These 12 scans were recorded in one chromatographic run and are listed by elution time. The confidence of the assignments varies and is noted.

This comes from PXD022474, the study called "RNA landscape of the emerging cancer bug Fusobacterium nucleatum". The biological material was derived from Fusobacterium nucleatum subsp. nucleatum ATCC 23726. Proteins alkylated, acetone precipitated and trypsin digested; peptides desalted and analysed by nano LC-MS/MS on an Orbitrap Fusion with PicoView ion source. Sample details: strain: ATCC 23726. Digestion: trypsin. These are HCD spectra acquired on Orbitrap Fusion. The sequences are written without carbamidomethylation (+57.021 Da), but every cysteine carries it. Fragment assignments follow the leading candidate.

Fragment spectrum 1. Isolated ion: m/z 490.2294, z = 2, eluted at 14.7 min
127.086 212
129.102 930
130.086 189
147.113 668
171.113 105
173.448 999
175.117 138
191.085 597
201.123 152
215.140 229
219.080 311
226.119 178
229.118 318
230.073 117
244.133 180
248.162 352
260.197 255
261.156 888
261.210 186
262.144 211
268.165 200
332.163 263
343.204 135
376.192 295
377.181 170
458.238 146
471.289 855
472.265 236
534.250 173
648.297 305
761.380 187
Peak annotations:
  129.10 y1-H2O
  130.09 y1-NH3
  147.11 y1
  191.09 a2
  219.08 b2
  244.13 y2-NH3
  261.16 y2
  268.17 b3-CH4SO
  332.16 b3
  534.25 y5
  648.30 y6
  761.38 y7
Leading candidate: M[+15.9949]AINSAN[+0.9840]NK
Confidence: leaning
Not ruled out: M[+15.9949]AINSANN[+0.9840]K [doubtful]
Localization is not certain.
Protein: Uncharacterized protein (HMPREF0397_1798, D5RF13)

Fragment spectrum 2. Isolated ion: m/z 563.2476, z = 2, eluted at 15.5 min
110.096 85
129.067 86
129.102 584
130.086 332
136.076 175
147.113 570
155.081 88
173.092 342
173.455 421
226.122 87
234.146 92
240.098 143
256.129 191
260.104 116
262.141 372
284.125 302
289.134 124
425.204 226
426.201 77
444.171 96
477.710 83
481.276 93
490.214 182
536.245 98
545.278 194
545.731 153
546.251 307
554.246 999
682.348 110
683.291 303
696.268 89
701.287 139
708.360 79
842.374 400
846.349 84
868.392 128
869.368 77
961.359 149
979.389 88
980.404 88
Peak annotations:
  129.10 y1-H2O
  130.09 y1-NH3
  136.08 imm. Y
  147.11 y1
  256.13 a2
  262.14 y2
  284.13 b2
  289.13 internal CK
  425.20 y3
  536.25 y4-H2O
  554.25 y4
  682.35 y5
  683.29 b5-H2O
  701.29 b5
  842.37 y6
  846.35 b6-H2O
  961.36 b7-H2O
  979.39 b7
Leading candidate: [+26.0157]-EQCKEYDK
Confidence: fairly confident
Not ruled out: -
Protein: Acyl-CoA dehydrogenase, C-terminal domain protein (acdA, D5REL3)

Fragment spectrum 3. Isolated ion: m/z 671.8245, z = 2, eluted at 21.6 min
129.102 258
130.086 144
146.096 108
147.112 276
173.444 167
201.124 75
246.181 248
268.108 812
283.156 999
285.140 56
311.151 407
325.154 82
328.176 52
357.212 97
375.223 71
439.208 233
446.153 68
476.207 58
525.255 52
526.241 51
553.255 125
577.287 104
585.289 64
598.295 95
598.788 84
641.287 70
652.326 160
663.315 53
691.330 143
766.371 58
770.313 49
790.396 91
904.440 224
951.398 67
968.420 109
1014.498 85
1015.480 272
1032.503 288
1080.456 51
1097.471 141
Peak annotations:
  129.10 y1-H2O
  130.09 y1-NH3
  146.10 a1
  147.11 y1
  246.18 y2
  283.16 a2
  311.15 b2
  357.21 y3-H2O
  375.22 y3
  439.21 b3
  446.15 internal NSDE
  476.21 b8-NH3^2+
  525.26 a4
  553.26 b4
  577.29 y5
  585.29 y10^2+
  652.33 b5
  663.32 p-NH3^2+
  691.33 y6
  766.37 b6
  790.40 y7
  904.44 y8
  951.40 b8-NH3
  968.42 b8
  1014.50 y9-H2O
  1015.48 y9-NH3
  1032.50 y9
  1080.46 b9-NH3
  1097.47 b9
Leading candidate: [+26.0157]-FHQNVNSDEVK
Confidence: fairly confident
Not ruled out: -
Protein: Glutamate dehydrogenase (gluD, D5RE87)

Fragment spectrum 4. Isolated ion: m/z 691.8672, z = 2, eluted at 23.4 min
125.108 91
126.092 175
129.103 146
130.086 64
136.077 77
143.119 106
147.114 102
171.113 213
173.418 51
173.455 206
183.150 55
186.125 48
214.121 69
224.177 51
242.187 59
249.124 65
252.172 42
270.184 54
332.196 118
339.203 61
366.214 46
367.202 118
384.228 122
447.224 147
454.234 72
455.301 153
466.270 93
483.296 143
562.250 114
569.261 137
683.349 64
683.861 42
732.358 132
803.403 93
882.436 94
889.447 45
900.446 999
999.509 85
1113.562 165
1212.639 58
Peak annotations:
  129.10 y1-H2O
  130.09 y1-NH3
  143.12 a1
  147.11 y1
  171.11 b1
  186.13 internal VN-CO
  214.12 internal VN
  242.19 a2
  252.17 b2-H2O
  270.18 b2
  332.20 y3
  339.20 internal PAGI
  366.21 b3-H2O
  367.20 b3-NH3
  384.23 b3
  447.22 y4
  454.23 internal PAGID
  455.30 a4
  466.27 b4-NH3
  483.30 b4
  562.25 y5
  569.26 internal PAGIDD
  732.36 y7
  803.40 y8
  882.44 y9-H2O
  900.45 y9
  999.51 y10
  1113.56 y11
  1212.64 y12
Leading candidate: [+42.0106]-KVNVPAGIDDGQK
Confidence: fairly confident
Not ruled out: -
Chemical formula: C59H99N17O21 | Protein: Chaperone protein DnaJ (dnaJ, Q8RH03)

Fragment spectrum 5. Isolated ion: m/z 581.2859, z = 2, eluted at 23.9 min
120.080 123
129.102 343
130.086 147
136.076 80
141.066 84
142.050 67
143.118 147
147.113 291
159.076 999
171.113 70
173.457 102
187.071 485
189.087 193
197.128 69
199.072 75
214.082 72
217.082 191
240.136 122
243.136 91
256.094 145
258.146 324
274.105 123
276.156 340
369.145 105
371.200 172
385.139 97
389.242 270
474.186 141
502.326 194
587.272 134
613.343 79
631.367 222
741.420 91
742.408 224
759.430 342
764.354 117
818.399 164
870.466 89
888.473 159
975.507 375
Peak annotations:
  129.10 y1-H2O
  130.09 y1-NH3
  147.11 y1
  159.08 a2
  187.07 b2
  189.09 internal SE-CO
  199.07 internal SE-H2O
  217.08 internal SE
  243.14 internal EL
  256.09 b3-H2O
  258.15 y2-H2O
  274.11 b3
  276.16 y2
  385.14 b4-H2O
  389.24 y3
  474.19 internal SEQE
  502.33 y4
  631.37 y5
  741.42 y6-H2O
  742.41 y6-NH3
  759.43 y6
  870.47 y7-H2O
  888.47 y7
  975.51 y8
Leading candidate: N[+0.9840]ASEQELIEK
Confidence: confident
Not ruled out: -
Chemical formula: C48H80N12O21 | Protein: Imidazolonepropionase (hutI, Q8RFG1)

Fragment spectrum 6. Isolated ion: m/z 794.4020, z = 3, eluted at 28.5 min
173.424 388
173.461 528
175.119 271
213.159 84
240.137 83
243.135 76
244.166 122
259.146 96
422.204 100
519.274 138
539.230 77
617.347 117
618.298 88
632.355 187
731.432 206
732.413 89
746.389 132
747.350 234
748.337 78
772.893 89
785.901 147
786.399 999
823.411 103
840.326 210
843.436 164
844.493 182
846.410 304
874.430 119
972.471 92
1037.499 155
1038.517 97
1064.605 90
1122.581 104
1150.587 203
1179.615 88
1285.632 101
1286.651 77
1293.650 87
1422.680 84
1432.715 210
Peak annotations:
  519.27 y4
  618.30 b5
  632.36 y5
  731.43 y6
  846.41 b7
  1064.61 y9
  1179.62 y10
  1293.65 y11
Leading candidate: KM[+15.9949]DNIEVIENN[+0.9840]GYIVIEKDK
Confidence: fairly confident
Not ruled out: -
Chemical formula: C103H169N25O37S | Protein: Imidazolonepropionase (hutI, Q8RFG1)

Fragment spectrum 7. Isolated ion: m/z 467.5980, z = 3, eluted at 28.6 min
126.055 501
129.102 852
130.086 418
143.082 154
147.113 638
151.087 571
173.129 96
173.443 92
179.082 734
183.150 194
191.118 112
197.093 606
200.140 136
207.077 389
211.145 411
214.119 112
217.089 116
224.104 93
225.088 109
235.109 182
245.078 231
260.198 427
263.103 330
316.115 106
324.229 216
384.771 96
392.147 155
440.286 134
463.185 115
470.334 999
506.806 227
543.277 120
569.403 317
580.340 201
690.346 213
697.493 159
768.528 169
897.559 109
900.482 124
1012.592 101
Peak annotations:
  129.10 y1-H2O
  130.09 y1-NH3
  143.08 a1
  147.11 y1
  183.15 internal PL-CO
  200.14 internal AK
  211.15 internal PL
  214.12 a2
  224.10 b2-H2O
  225.09 b2-NH3
  235.11 internal FD-CO
  245.08 internal DE
  260.20 y2
  263.10 internal FD
  316.12 internal DEA
  324.23 internal PLI
  384.77 y7^2+
  392.15 internal FDE
  440.29 y8-H2O^2+
  463.19 internal AFDE
  470.33 y4
  506.81 y9^2+
  569.40 y5
  580.34 y10^2+
  697.49 y6
  768.53 y7
Leading candidate: [+42.0106]-QAFDEAKVPLIK
Confidence: leaning
Not ruled out: -

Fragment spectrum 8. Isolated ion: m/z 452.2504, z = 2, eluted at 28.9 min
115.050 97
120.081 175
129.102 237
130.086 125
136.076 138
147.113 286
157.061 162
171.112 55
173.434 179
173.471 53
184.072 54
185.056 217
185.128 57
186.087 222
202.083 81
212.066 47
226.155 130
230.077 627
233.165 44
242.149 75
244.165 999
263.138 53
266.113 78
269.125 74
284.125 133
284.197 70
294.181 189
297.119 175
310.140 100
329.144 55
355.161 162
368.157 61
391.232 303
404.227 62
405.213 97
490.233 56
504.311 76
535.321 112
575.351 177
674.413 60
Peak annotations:
  120.08 imm. F
  129.10 y1-H2O
  130.09 y1-NH3
  147.11 y1
  171.11 internal VA
  185.13 internal AI
  202.08 a2
  212.07 b2-H2O
  226.16 y2-H2O
  230.08 b2
  244.17 y2
  284.20 internal VAI
  329.14 b3
  391.23 y3
  504.31 y4
  575.35 y5
  674.41 y6
Leading candidate: N[+0.9840]NVAIFPK
Confidence: tentative
Not ruled out: NN[+0.9840]VAIFPK [tentative]
Localization is not certain.
Protein: Trk system potassium uptake protein TrkA (trkA, D5RB08)

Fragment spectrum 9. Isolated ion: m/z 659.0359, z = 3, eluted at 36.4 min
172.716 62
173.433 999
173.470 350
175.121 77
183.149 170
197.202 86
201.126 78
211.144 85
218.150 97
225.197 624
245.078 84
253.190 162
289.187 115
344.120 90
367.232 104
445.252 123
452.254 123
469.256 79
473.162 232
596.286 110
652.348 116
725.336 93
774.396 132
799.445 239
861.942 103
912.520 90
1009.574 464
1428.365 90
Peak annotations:
  183.15 internal PI-CO
  201.13 y2-NH3
  211.14 internal PI
  218.15 y2
  225.20 a2
  245.08 internal DE
  253.19 b2
  289.19 y3
  344.12 internal NND
  367.23 b3
  452.25 y4
  473.16 internal NNDE
  725.34 b6
  799.45 y7
  861.94 y15^2+
  912.52 y8
  1009.57 y9
Leading candidate: [+26.0157]-ILNNDEIKPIFSIYAAK
Confidence: fairly confident
Not ruled out: -
Protein: Ribosome biogenesis GTPase YqeH (yqeH, D5RCM8)

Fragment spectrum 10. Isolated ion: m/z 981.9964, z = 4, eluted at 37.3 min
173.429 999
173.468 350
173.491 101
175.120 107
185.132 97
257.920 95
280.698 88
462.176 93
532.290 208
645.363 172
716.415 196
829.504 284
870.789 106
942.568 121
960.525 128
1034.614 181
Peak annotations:
  175.12 y1
  532.29 y4
  645.36 y5
  716.42 y6
  829.50 y7
  942.57 y8
Leading candidate: TVRPEVYFACGISGAIQHVAGM[+15.9949]EESEFIIAINKDR as its M+1 isotope
Confidence: tentative
Not ruled out: -

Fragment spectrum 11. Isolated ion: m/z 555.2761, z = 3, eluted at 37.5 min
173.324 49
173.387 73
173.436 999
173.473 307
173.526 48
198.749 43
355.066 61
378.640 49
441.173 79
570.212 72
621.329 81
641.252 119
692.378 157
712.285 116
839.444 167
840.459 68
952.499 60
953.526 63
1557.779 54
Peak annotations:
  441.17 b6
  570.21 b7
  621.33 y5
  641.25 b8
  692.38 y6
  712.29 b9
  839.44 y7
Leading candidate: [+26.0157]-GGAGGDEAALFAADLFR
Confidence: doubtful
Not ruled out: -

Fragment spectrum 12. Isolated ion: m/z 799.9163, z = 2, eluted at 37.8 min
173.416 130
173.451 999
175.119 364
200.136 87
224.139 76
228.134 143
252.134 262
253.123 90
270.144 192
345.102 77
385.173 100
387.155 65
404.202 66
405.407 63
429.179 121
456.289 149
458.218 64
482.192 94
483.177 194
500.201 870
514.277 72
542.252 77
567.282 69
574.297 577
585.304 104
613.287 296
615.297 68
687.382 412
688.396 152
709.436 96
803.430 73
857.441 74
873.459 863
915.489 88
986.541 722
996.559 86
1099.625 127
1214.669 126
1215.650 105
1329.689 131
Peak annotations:
  175.12 y1
  228.13 internal IN
  252.13 b2-H2O
  253.12 b2-NH3
  270.14 b2
  385.17 b3
  482.19 b4-H2O
  483.18 b4-NH3
  500.20 b4
  574.30 y5
  613.29 b5
  687.38 y6
  873.46 y7
  986.54 y8
  1099.63 y9
  1214.67 y10
  1329.69 y11
Leading candidate: [+42.0106]-INDDIIWIGINDR
Confidence: leaning
Not ruled out: -